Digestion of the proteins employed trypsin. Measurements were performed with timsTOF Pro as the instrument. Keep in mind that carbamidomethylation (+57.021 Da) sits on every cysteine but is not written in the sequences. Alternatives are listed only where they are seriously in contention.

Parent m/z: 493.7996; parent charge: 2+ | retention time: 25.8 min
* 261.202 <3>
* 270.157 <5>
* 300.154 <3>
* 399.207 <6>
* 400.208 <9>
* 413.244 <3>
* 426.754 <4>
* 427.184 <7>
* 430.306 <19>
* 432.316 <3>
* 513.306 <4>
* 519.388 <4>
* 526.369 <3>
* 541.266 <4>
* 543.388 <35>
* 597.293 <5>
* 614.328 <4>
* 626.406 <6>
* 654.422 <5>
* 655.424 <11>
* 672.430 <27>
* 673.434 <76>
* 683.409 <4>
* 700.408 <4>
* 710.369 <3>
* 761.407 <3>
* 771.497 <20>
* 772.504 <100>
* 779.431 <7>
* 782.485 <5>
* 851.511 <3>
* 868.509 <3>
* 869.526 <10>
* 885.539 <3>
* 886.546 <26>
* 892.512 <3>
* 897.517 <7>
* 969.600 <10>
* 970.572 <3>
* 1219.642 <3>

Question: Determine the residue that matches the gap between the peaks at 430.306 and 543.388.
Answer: The spacing comes out at 113.082. That corresponds to leucine or isoleucine (L/I), residue mass 113.084.

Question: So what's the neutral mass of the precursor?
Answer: In daltons, 985.585, from (m/z − 1.00728) × 2.

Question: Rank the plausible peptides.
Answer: TNVEIGILK
Reliability: 99%
Runners-up: n/a

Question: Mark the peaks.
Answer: 300.15: EIG internal | 427.18: b4-NH3 | 430.31: y4 | 543.39: y5 | 597.29: b6-NH3 | 654.42: y6-H2O | 672.43: y6 | 710.37: b7-NH3 | 771.50: y7 | 868.51: y8-NH3 | 885.54: y8

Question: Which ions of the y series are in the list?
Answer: y4, y5, y6, y7 and y8.

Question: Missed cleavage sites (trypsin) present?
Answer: It has none.

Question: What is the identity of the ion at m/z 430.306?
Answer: The ion observed at m/z 430.306 is y4. It represents the last 4 residues (GILK), charge 1+.